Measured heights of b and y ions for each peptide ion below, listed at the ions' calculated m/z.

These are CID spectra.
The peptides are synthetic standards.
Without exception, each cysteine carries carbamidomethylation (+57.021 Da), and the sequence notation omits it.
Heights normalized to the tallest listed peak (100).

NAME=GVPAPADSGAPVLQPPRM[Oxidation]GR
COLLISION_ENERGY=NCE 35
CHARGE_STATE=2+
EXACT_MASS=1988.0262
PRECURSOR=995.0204
#Mass	INTENSITY	assignment
325.1870	1	b4
379.1758	2	y3
422.2398	1	b5
493.2769	2	b6
583.8268	4	y10²⁺
608.3038	7	b7
619.3453	3	y11²⁺
632.3297	2	y5
647.8561	2	y12²⁺
691.3721	100	y13²⁺
695.3359	3	b8
729.3824	12	y6
752.3574	2	b9
784.4041	1	y15²⁺
823.3945	9	b10
832.9305	11	y16²⁺
857.4410	6	y7
868.4490	4	y17²⁺
879.4538	1	b18²⁺
907.9645	5	b19²⁺
920.4472	6	b11
970.5251	4	y8
1019.5156	2	b12
1069.5935	2	y9
1132.5997	6	b13
1166.6462	5	y10
1237.6833	1	y11
1260.6583	13	b14
1294.7048	2	y12
1381.7369	11	y13
1454.7638	1	b16
1610.8649	1	b17
1664.8538	1	y16
1757.9003	1	b18
1814.9218	2	b19
1832.9436	1	y18
$$$$

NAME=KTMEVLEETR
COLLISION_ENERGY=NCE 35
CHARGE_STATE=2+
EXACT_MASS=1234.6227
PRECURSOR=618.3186
#Mass	INTENSITY	assignment
175.1190	2	y1
230.1499	6	b2
276.1666	65	y2
295.1544	1	b5²⁺
324.1716	1	y5²⁺
351.6964	1	b6²⁺
361.1904	4	b3
405.2092	19	y3
416.2177	1	b7²⁺
438.2271	1	y7²⁺
490.2330	7	b4
503.7473	3	y8²⁺
531.2628	1	b9²⁺
534.2518	37	y4
554.2712	4	y9²⁺
589.3014	18	b5
647.3359	65	y5
702.3855	12	b6
746.4043	56	y6
831.4280	11	b7
875.4469	40	y7
960.4706	41	b8
1006.4874	75	y8
1061.5183	5	b9
1107.5350	100	y9
$$$$

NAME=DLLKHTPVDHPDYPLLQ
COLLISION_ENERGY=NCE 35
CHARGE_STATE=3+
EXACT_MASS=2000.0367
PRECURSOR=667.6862
#Mass	INTENSITY	assignment
229.1183	1	b2
260.1605	2	y2
342.2024	1	b3
373.2445	1	y3
403.2320	1	b7²⁺
470.2973	1	y4
510.2797	1	b9²⁺
607.3562	2	b5
627.3355	1	b11²⁺
633.3607	1	y5
684.8489	2	b12²⁺
708.4039	1	b6
766.3806	6	y13²⁺
805.4567	1	b7
830.4281	1	y14²⁺
845.4404	1	y7
871.4490	90	b15²⁺
886.9702	2	y15²⁺
904.5251	1	b8
927.9911	100	b16²⁺
943.5121	1	y16²⁺
982.4993	1	y8
1019.5520	1	b9
1097.5262	1	y9
1156.6110	1	b10
1368.6907	1	b12
$$$$

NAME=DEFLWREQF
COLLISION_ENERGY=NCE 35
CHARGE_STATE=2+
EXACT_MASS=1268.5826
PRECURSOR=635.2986
#Mass	INTENSITY	assignment
245.0768	25	b2
294.1448	8	y2
383.1876	1	y5²⁺
392.1452	69	b3
423.1874	9	y3
424.2085	3	b6²⁺
439.7296	2	y6²⁺
488.7298	5	b7²⁺
505.2293	61	b4
513.2638	33	y7²⁺
552.7591	81	b8²⁺
577.7851	1	y8²⁺
579.2885	61	y4
691.3086	31	b5
765.3679	100	y5
847.4097	29	b6
878.4519	34	y6
976.4523	22	b7
1025.5204	17	y7
1104.5109	24	b8
1154.5629	1	y8
$$$$

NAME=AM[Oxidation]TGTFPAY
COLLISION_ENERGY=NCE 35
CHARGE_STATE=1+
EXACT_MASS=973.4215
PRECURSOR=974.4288
#Mass	INTENSITY	assignment
320.1275	2	b3
350.1711	25	y3
377.1489	2	b4
478.1966	5	b5
497.2395	42	y4
598.2871	4	y5
625.2650	100	b6
655.3086	5	y6
722.3178	4	b7
756.3563	70	y7
793.3549	47	b8
903.3917	2	y8
$$$$

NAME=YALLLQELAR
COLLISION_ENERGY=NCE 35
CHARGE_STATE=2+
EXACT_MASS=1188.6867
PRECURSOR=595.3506
#Mass	INTENSITY	assignment
175.1190	3	y1
235.1077	23	b2
246.1561	22	y2
348.1918	36	b3
359.2401	11	y3
365.2163	1	y6²⁺
421.7584	1	y7²⁺
461.2758	35	b4
478.3004	38	y8²⁺
488.2827	26	y4
513.8190	1	y9²⁺
574.3599	37	b5
616.3413	75	y5
702.4185	13	b6
729.4254	100	y6
831.4611	9	b7
842.5094	52	y7
944.5452	24	b8
955.5935	34	y8
1015.5823	12	b9
1026.6306	2	y9
$$$$

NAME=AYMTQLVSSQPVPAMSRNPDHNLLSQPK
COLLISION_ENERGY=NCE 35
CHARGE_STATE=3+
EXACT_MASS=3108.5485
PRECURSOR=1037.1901
#Mass	INTENSITY	assignment
343.2158	1	y6²⁺
366.1482	2	b3
372.2242	1	y3
400.2372	1	y7²⁺
459.2562	3	y4
467.1959	1	b4
468.7667	2	y8²⁺
526.2802	1	y9²⁺
572.3402	1	y5
574.8066	1	y10²⁺
595.2545	2	b5
631.8280	1	y11²⁺
685.4243	1	y6
708.3385	9	b6
753.3946	7	y13²⁺
799.4672	2	y7
807.4069	12	b7
818.9149	4	y14²⁺
854.4334	3	y15²⁺
894.4390	6	b8
902.9598	54	y16²⁺
924.4608	1	b17²⁺
936.5261	10	y8
952.4940	2	y17²⁺
981.4710	5	b9
981.4822	5	b18²⁺
1001.0204	89	y18²⁺
1051.5531	1	y9
1065.0497	15	y19²⁺
1087.5221	1	b20²⁺
1108.5657	37	y20²⁺
1109.5295	20	b10
1148.6058	4	y10
1152.0817	100	y21²⁺
1201.6158	60	y22²⁺
1206.5823	1	b11
1213.0730	1	b22²⁺
1258.1580	31	y23²⁺
1262.6488	1	y11
1269.6150	2	b23²⁺
1305.6508	4	b12
1322.1873	3	y24²⁺
1326.1571	1	b24²⁺
1369.6731	2	b25²⁺
1402.7035	1	b13
1418.7499	1	y12
1433.7024	7	b26²⁺
1473.7406	1	b14
1505.7819	1	y13
1519.7629	1	y27²⁺
1604.7811	1	b15
1691.8131	1	b16
1707.8595	1	y15
1804.9122	1	y16
1961.9572	1	b18
$$$$

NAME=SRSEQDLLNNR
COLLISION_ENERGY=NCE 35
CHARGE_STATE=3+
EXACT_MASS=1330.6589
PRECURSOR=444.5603
#Mass	INTENSITY	assignment
166.0899	1	b3²⁺
175.1190	1	y1
202.1060	2	y3²⁺
244.1404	2	b2
258.6481	12	y4²⁺
289.1619	6	y2
294.6404	6	b5²⁺
315.1901	11	y5²⁺
331.1725	1	b3
352.1539	12	b6²⁺
372.7036	4	y6²⁺
403.2048	85	y3
408.6960	85	b7²⁺
436.7329	2	y7²⁺
460.2150	3	b4
465.2380	57	b8²⁺
501.2542	1	y8²⁺
516.2889	100	y4
522.2595	5	b9²⁺
579.2809	3	b10²⁺
588.2736	5	b5
622.8207	1	y10²⁺
629.3729	7	y5
703.3005	15	b6
744.3999	4	y6
816.3846	12	b7
929.4687	1	b8
$$$$

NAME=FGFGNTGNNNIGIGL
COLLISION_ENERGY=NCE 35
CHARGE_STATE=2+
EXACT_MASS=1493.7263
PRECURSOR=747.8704
#Mass	INTENSITY	assignment
302.2074	8	y3
352.1656	3	b3
359.2289	31	y4
409.1870	2	b4
472.3130	16	y5
523.2300	14	b5
586.3559	8	y6
624.2776	8	b6
681.2991	10	b7
700.3988	9	y7
795.3420	7	b8
814.4418	2	y8
871.4632	9	y9
909.3849	9	b9
972.5109	21	y10
1023.4279	16	b10
1086.5538	2	y11
1136.5120	100	b11
1143.5753	4	y12
1193.5334	96	b12
1290.6437	2	y13
1306.6174	23	b13
1347.6652	1	y14
1363.6389	4	b14
$$$$